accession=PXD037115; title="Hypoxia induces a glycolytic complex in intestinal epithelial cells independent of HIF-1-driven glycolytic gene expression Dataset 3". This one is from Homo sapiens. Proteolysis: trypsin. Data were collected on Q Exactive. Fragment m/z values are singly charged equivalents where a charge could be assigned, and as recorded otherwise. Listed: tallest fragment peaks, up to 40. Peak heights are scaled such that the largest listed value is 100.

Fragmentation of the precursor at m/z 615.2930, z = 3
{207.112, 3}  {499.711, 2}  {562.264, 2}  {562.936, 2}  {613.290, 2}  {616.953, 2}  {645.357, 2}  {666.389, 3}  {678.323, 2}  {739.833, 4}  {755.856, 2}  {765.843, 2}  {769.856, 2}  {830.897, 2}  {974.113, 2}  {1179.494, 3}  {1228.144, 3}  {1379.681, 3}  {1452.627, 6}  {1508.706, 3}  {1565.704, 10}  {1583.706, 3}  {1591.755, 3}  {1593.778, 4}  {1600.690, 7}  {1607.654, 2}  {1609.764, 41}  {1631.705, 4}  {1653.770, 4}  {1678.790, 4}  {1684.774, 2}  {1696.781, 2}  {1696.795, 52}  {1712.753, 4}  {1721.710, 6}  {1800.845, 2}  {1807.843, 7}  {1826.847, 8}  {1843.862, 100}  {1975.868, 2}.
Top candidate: not identified